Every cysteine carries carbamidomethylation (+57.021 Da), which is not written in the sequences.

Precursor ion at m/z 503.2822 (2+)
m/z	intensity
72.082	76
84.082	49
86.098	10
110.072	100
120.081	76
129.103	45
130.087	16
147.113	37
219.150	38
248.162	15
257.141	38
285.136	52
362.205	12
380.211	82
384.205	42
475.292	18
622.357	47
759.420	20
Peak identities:
m/z 110.072: imm. H
m/z 380.211: y6²⁺
m/z 120.081: imm. F
m/z 72.082: imm. V
m/z 285.136: int FH
m/z 84.082: imm. K-NH3
m/z 622.357: y5
m/z 129.103: y1-H2O
m/z 384.205: b3
m/z 219.150: a2
m/z 257.141: int FH-CO
m/z 147.113: y1
m/z 759.420: y6
m/z 475.292: y4
m/z 130.087: y1-NH3
m/z 248.162: y2
m/z 362.205: y3
m/z 86.098: imm. L/I
Best candidate: VFHFINTK
Estimated confidence: confident, 99%
Mods: none
Mass error: +5.5 ppm
Matched intensity: 100%
Backbone bonds with an ion: 6 of 7
Protein's organism: Dictyostelium discoideum
Measured neutral mass: 1004.550 Da
Residues whose order the peaks leave open: V1-F2

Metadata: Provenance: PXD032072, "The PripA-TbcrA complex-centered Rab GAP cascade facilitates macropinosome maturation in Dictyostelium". The sample material stems from Dictyostelium discoideum. Proteolysis was carried out with trypsin. How were the spectra acquired? On Q Exactive, using HCD.